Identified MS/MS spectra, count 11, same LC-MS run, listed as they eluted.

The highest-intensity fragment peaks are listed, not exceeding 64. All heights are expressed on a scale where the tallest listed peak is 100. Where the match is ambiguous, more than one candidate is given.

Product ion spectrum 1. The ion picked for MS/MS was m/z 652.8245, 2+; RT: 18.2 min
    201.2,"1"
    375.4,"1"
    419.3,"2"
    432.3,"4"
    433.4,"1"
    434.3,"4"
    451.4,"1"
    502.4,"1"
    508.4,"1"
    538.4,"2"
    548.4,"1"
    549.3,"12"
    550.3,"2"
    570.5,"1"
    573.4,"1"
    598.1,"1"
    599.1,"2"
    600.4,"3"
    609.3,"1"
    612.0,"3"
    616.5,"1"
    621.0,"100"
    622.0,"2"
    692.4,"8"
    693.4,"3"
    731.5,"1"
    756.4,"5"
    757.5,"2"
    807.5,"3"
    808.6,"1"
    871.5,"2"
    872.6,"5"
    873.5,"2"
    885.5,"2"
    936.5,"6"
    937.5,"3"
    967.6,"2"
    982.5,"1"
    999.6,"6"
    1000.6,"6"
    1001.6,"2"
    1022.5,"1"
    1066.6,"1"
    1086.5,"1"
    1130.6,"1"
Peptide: (+304.21)-EDM(+15.99)TYAVR
Estimated confidence: 90%
Assignments: 756.4 y6 | 871.5 y7 | 434.3 b1 | 549.3 b2 | 550.3 b2 iso1 | 757.5 y6 iso1

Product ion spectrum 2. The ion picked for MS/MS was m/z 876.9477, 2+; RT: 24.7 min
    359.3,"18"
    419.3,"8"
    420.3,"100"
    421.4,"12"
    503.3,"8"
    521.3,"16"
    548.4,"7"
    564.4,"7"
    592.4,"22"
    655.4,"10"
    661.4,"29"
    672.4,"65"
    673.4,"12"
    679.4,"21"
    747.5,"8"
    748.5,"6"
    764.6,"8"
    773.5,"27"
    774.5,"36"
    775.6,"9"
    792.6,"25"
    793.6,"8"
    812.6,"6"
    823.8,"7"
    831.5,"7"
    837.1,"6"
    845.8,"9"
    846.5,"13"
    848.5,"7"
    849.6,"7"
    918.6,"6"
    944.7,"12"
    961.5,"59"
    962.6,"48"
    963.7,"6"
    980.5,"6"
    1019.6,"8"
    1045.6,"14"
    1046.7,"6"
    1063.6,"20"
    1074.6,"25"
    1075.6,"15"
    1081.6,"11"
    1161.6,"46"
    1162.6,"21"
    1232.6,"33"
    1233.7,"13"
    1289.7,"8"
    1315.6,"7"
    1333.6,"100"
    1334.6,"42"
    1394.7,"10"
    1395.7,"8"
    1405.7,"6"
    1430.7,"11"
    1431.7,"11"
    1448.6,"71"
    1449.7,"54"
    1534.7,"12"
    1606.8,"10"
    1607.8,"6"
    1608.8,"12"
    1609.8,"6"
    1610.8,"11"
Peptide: (+304.21)-DTASLSTTPSESPR
Estimated confidence: 99%
Assignments: 359.3 y3 | 672.4 y6 | 773.5 y7 | 961.5 y9 | 1074.6 y10 | 1161.6 y11 | 1232.6 y12 | 1333.6 y13 | 420.3 b1 | 521.3 b2 | 592.4 b3 | 679.4 b4 | 792.6 b5 | 980.5 b7 | 1081.6 b8 | 1394.7 b11 | 655.4 y6-NH3 | 1315.6 y13-H2O | 503.3 b2-H2O | 661.4 b4-H2O | 774.5 b5-H2O | 1063.6 b8-H2O | 564.4 a3 | 764.6 a5 | 421.4 b1 iso1 | 673.4 y6 iso1 | 775.6 b5-H2O iso1 | 793.6 b5 iso1 | 1075.6 y10 iso1 | 1162.6 y11 iso1 | 1233.7 y12 iso1 | 1334.6 y13 iso1 | 1395.7 b11 iso1

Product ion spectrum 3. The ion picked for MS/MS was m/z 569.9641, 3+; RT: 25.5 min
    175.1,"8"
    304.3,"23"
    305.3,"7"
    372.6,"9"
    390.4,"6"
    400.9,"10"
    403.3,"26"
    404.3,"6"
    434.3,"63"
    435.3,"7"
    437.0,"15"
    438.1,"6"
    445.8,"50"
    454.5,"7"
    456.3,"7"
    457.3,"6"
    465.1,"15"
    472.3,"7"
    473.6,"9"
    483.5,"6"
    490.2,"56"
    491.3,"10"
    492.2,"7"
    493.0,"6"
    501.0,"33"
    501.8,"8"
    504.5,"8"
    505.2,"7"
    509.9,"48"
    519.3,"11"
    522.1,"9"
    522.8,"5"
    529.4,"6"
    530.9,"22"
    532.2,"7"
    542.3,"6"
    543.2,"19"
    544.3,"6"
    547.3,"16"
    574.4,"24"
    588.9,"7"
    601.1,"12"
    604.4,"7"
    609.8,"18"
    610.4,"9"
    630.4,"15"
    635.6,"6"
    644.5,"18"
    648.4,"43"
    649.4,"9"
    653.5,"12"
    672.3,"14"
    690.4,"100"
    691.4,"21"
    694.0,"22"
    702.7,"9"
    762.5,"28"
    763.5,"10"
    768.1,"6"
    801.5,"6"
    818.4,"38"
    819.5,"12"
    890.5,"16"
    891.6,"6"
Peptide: (+304.21)-ELTNQQEASVER
Estimated confidence: 99%
Assignments: 175.1 y1 | 304.3 y2 | 403.3 y3 | 490.2 y4 | 690.4 y6 | 818.4 y7 | 530.9 y9^2 | 434.3 b1 | 547.3 b2 | 648.4 b3 | 762.5 b4 | 890.5 b5 | 445.8 b5^2 | 509.9 b6^2 | 574.4 b7^2 | 609.8 b8^2 | 653.5 b9^2 | 472.3 y4-H2O | 672.3 y6-H2O | 400.9 y7-H2O^2 | 529.4 b2-H2O | 630.4 b3-H2O | 501.0 b6-H2O^2 | 644.5 b9-H2O^2 | 694.0 b10-H2O^2 | 519.3 a2 | 404.3 y3 iso1 | 435.3 b1 iso1 | 491.3 y4 iso1 | 649.4 b3 iso1 | 691.4 y6 iso1 | 763.5 b4 iso1 | 819.5 y7 iso1 | 891.6 b5 iso1

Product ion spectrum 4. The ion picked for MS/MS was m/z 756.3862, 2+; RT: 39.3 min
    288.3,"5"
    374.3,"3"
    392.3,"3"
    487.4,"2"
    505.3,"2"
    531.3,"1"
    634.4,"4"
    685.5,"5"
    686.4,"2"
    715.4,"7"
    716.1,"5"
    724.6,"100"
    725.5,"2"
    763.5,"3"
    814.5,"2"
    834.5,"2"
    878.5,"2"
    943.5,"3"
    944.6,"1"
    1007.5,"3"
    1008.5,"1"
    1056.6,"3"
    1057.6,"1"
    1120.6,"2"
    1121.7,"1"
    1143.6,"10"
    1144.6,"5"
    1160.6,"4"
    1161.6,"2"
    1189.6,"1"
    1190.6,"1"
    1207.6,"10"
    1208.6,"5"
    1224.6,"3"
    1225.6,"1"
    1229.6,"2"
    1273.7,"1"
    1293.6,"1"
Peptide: (+304.21)-SIEEAM(+15.99)NEIR
Estimated confidence: 90%
Assignments: 288.3 y2 | 878.5 y7 | 1007.5 y8 | 1120.6 y9 | 392.3 b1 | 505.3 b2 | 634.4 b3 | 763.5 b4 | 834.5 b5 | 1224.6 b8 | 487.4 b2-H2O | 1207.6 b8-NH3 | 1008.5 y8 iso1 | 1121.7 y9 iso1 | 1208.6 b8-NH3 iso1 | 1225.6 b8 iso1

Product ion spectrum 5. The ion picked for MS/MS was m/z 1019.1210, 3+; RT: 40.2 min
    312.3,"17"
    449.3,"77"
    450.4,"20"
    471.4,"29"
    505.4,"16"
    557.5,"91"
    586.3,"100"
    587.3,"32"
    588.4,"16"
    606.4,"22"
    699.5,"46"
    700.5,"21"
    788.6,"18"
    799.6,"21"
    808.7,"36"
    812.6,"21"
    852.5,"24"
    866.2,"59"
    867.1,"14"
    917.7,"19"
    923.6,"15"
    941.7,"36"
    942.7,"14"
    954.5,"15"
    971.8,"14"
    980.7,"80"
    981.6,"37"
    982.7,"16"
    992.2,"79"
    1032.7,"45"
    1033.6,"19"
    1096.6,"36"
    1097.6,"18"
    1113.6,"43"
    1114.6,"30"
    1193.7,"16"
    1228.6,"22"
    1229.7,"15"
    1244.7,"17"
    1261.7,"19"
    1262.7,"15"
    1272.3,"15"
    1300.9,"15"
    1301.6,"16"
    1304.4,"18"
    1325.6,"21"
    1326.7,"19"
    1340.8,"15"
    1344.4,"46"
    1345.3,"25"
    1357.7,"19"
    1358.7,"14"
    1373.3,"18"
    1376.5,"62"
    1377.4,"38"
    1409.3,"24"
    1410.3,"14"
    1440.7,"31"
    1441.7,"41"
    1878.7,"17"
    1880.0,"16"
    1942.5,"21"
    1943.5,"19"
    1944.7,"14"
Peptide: (+304.21)-SLTM(+15.99)VEDNDDEEEDGDELLHHHR
Estimated confidence: 99%
Assignments: 312.3 y2 | 449.3 y3 | 586.3 y4 | 699.5 y5 | 812.6 y6 | 941.7 y7 | 471.4 y7^2 | 1113.6 y9 | 557.5 y9^2 | 1228.6 y10 | 1357.7 y11 | 808.7 y13^2 | 866.2 y14^2 | 923.6 y15^2 | 980.7 y16^2 | 505.4 b2 | 606.4 b3 | 852.5 b5 | 1096.6 b7 | 1325.6 b9 | 1440.7 b10 | 1304.4 b20^2 | 799.6 y13-H2O^2 | 1193.7 b8-NH3 | 450.4 y3 iso1 | 587.3 y4 iso1 | 700.5 y5 iso1 | 942.7 y7 iso1 | 1097.6 b7 iso1 | 1114.6 y9 iso1 | 1229.7 y10 iso1 | 1326.7 b9 iso1 | 1358.7 y11 iso1

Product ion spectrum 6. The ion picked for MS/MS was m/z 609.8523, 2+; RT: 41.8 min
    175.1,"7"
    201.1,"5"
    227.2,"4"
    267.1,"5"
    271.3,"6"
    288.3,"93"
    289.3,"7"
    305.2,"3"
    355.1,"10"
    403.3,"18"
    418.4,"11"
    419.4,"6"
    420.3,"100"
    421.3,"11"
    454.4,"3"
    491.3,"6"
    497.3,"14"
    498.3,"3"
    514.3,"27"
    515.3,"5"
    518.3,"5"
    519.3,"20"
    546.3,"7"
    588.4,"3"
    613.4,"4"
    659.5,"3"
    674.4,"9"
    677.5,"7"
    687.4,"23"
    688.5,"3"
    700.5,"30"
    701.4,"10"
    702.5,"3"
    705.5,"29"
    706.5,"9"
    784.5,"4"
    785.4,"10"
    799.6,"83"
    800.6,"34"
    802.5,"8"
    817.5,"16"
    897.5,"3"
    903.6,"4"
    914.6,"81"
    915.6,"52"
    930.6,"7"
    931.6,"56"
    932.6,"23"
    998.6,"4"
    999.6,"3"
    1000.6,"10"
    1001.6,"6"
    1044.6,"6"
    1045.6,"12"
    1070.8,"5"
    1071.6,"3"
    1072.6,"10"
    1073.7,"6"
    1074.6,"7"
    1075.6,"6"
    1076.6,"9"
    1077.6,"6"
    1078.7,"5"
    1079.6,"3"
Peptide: (+304.21)-DVSVPELR
Estimated confidence: 99%
Assignments: 175.1 y1 | 288.3 y2 | 514.3 y4 | 613.4 y5 | 700.5 y6 | 799.6 y7 | 420.3 b1 | 519.3 b2 | 705.5 b4 | 802.5 b5 | 931.6 b6 | 1044.6 b7 | 271.3 y2-NH3 | 497.3 y4-NH3 | 588.4 b3-H2O | 687.4 b4-H2O | 784.5 b5-H2O | 491.3 a2 | 677.5 a4 | 903.6 a6 | 421.3 b1 iso1 | 498.3 y4-NH3 iso1 | 515.3 y4 iso1 | 688.5 b4-H2O iso1 | 701.4 y6 iso1 | 706.5 b4 iso1 | 800.6 y7 iso1 | 932.6 b6 iso1

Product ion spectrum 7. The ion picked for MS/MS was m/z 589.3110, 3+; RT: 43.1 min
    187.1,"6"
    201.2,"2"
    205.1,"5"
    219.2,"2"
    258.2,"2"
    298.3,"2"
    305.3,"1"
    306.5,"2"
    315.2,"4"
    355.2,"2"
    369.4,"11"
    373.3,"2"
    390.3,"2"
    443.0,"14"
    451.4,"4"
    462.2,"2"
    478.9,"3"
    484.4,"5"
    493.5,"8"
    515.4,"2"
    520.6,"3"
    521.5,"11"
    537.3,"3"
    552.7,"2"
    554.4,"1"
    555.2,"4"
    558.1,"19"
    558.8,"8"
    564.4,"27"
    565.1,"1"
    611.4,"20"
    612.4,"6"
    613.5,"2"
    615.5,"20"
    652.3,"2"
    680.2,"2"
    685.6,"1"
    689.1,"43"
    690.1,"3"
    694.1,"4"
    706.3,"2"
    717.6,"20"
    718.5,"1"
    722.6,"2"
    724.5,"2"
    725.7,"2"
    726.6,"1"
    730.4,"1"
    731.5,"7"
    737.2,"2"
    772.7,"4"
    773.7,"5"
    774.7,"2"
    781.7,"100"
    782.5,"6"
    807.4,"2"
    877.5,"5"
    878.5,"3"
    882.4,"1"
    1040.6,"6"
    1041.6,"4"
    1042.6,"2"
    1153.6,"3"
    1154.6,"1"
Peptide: (+304.21)-K(+304.21)FTEDFGQEG
Estimated confidence: 99%
Assignments: 205.1 y2 | 537.3 y5 | 652.3 y6 | 369.4 b1^2 | 443.0 b2^2 | 493.5 b3^2 | 558.1 b4^2 | 615.5 b5^2 | 689.1 b6^2 | 717.6 b7^2 | 781.7 b8^2 | 187.1 y2-H2O | 315.2 y3-H2O

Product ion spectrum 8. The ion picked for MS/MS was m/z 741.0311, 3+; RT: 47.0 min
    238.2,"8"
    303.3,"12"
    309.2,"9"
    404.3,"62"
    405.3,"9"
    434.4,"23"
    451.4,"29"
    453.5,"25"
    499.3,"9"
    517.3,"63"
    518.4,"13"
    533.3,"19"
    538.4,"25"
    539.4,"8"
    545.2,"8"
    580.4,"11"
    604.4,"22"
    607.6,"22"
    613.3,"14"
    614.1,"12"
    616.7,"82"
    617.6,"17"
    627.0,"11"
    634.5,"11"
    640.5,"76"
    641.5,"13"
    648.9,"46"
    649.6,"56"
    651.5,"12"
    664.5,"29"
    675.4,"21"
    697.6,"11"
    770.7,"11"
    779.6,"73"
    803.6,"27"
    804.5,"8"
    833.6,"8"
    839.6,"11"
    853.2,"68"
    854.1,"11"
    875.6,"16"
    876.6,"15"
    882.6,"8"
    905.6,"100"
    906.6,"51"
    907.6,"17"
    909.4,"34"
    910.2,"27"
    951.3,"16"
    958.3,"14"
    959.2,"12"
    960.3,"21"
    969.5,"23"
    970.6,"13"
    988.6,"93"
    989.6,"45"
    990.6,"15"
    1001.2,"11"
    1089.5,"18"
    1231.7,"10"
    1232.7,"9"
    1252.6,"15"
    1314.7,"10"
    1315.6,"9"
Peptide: (+304.21)-EVAAQGNDYSM(+15.99)AFLTQR
Estimated confidence: 99%
Assignments: 303.3 y2 | 404.3 y3 | 517.3 y4 | 664.5 y5 | 882.6 y7 | 969.5 y8 | 434.4 b1 | 533.3 b2 | 604.4 b3 | 675.4 b4 | 803.6 b5 | 1089.5 b8 | 1252.6 b9 | 627.0 b9^2 | 779.6 b12^2 | 853.2 b13^2 | 909.4 b14^2 | 960.3 b15^2 | 405.3 y3 iso1 | 518.4 y4 iso1 | 804.5 b5 iso1 | 970.6 y8 iso1

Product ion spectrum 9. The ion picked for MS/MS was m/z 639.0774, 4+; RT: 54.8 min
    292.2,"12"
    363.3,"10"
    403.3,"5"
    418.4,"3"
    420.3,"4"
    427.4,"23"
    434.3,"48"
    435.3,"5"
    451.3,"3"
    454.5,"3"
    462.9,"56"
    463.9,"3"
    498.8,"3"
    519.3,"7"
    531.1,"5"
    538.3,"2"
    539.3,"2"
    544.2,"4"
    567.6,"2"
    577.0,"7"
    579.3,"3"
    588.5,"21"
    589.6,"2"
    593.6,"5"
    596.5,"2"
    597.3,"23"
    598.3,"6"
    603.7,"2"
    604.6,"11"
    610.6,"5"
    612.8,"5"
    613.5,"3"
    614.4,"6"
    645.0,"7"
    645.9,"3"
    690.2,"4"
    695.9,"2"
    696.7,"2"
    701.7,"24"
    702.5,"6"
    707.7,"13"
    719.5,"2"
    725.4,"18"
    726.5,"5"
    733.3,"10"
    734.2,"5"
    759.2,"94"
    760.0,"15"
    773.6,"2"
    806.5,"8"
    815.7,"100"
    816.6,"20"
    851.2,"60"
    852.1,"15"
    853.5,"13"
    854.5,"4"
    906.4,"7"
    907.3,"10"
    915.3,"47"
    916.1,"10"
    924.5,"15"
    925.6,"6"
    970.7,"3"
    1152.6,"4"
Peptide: (+304.21)-EYQQALDILDM(+15.99)EEPINRR
Estimated confidence: 99%
Assignments: 588.5 y9^2 | 645.0 y10^2 | 759.2 y12^2 | 815.7 y13^2 | 851.2 y14^2 | 915.3 y15^2 | 707.7 y17^3 | 434.3 b1 | 597.3 b2 | 725.4 b3 | 363.3 b3^2 | 853.5 b4 | 924.5 b5 | 462.9 b5^2 | 1152.6 b7 | 806.5 y13-H2O^2 | 427.4 y3-H2O or b4^2 | 435.3 b1 iso1 | 598.3 b2 iso1 | 726.5 b3 iso1 | 854.5 b4 iso1 | 925.6 b5 iso1

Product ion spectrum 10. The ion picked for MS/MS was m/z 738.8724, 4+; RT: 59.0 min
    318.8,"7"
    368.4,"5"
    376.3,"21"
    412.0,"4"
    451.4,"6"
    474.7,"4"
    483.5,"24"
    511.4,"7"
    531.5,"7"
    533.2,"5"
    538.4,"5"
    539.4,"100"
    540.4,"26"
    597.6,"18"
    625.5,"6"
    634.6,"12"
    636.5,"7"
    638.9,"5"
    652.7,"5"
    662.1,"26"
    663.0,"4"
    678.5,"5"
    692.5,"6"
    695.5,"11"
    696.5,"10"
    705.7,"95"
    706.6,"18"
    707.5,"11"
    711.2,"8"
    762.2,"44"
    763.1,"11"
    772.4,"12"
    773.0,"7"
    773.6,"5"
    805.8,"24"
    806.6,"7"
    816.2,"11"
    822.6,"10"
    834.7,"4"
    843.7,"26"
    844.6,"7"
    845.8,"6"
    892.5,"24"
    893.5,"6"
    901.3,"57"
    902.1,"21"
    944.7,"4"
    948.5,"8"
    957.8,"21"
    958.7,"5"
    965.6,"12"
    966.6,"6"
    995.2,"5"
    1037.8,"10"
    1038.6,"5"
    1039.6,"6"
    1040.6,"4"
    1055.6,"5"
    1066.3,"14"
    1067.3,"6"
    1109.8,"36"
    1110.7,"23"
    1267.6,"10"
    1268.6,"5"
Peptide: (+304.21)-AYPVSGC(+57.02)LDYLSEDLPDTIHIGGR
Estimated confidence: 99%
Assignments: 965.6 y9 | 483.5 y9^2 | 597.6 y11^2 | 662.1 y12^2 | 705.7 y13^2 | 762.2 y14^2 | 843.7 y15^2 | 901.3 y16^2 | 957.8 y17^2 | 1037.8 y18^2 | 1066.3 y19^2 | 711.2 y19^3 | 1109.8 y20^2 | 805.8 y22^3 | 376.3 b1 | 636.5 b3 | 822.6 b5 | 1039.6 b7 | 1267.6 b9 | 816.2 b12^2 | 511.4 a2 | 539.4 y5 or b2 | 634.6 b9^2 or y6-H2O | 948.5 y9-NH3 or y17-H2O^2 | 966.6 y9 iso1 | 1040.6 b7 iso1 | 1268.6 b9 iso1

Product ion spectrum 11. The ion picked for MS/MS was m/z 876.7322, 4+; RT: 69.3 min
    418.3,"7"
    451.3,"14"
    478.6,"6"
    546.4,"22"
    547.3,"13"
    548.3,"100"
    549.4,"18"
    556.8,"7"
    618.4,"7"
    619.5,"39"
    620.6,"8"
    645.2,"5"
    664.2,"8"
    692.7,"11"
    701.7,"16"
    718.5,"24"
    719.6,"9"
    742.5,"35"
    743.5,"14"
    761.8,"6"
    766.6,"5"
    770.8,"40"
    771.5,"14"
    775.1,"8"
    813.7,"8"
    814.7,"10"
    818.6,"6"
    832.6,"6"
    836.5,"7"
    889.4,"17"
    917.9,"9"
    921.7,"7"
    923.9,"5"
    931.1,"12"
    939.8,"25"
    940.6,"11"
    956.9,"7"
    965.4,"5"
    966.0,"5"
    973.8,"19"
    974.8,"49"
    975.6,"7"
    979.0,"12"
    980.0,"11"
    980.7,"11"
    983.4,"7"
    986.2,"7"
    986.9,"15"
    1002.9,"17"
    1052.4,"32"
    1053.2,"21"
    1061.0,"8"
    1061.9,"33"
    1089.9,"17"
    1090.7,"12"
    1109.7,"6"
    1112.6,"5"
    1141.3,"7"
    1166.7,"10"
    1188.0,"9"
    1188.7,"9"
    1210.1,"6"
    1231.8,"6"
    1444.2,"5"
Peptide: (+304.21)-LGAPVSSGLSDLFDLTSGVGTLSGSYVAPK(+304.21)
Estimated confidence: 99%
Assignments: 451.3 y1 | 548.3 y2 | 619.5 y3 | 718.5 y4 | 1112.6 y8 | 556.8 y8^2 | 770.8 y13^2 | 979.0 y17^2 | 1052.4 y18^2 | 418.3 b1 | 546.4 b3 | 742.5 b5 | 775.1 b13^2 | 889.4 b15^2 | 939.8 b16^2 | 1061.0 b19^2 | 1089.9 b20^2 | 549.4 y2 iso1 | 620.6 y3 iso1 | 719.6 y4 iso1 | 743.5 b5 iso1

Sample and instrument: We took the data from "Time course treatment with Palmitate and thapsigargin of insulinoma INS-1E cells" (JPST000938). Organism: Rattus rattus. Sample conditions: material: INS-1E insulinoma cells; strain: INS-1E. Enzymatic digestion was performed using trypsin. Measured on LTQ Orbitrap Velos (CID). Expect fragment mass errors of up to 0.5 m/z.